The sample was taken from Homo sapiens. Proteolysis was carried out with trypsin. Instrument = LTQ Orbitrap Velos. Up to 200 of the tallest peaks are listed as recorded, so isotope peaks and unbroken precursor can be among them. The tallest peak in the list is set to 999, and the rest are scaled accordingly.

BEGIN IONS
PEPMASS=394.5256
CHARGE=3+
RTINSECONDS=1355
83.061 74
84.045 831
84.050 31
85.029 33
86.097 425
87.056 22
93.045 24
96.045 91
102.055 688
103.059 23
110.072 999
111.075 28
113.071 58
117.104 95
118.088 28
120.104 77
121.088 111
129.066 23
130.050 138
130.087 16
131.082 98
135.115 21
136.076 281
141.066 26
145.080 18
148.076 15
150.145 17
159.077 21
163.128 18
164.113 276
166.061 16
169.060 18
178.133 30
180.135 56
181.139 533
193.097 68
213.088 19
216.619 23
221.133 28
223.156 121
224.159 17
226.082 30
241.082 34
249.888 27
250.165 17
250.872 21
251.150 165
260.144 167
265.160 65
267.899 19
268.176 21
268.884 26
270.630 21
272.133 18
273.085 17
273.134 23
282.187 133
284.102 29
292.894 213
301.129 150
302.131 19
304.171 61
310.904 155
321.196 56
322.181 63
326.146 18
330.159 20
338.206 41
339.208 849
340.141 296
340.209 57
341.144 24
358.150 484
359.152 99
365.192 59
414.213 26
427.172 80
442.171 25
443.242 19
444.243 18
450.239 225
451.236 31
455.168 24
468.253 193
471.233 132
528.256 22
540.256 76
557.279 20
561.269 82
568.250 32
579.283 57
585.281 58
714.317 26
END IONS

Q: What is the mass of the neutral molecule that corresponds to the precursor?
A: 1180.555 Da [(m/z − 1.00728) × 3].

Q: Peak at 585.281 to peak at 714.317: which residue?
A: gap=129.036; residue=glutamate (E); residue mass=129.043

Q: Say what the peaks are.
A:
181.139 y1+
282.187 y2+
339.208 y3+
468.253 y4+
358.150 b3+
471.233 b4+
585.281 b5+
714.317 b6+
163.128 y1-H2O+
164.113 y1-NH3+
265.160 y2-NH3+
321.196 y3-H2O+
322.181 y3-NH3+
450.239 y4-H2O+
579.283 y5-H2O+
340.141 b3-H2O+
568.250 b5-NH3+
193.097 a2+
330.159 a3+
443.242 a4+
557.279 a5+
131.082 int. GT-CO
141.066 int. GT-H2O
159.077 int. GT
223.156 int. HL-CO
251.150 int. HL
273.134 int. YH-CO
301.129 int. YH
365.192 int. HLN
414.213 int. YHL
528.256 int. YHLN
84.045 immonium E-H2O
86.097 immonium L/I
87.056 immonium N
102.055 immonium E
110.072 immonium H
136.076 immonium Y
103.059 immonium E M+1
111.075 immonium H M+1
224.159 int. HL-CO M+1
302.131 int. YH M+1
340.209 y3+ M+1
341.144 b3-H2O+ M+1
359.152 b3+ M+1

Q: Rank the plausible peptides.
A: GYHLNEEGTR[+6.0201] (confidence 0.99)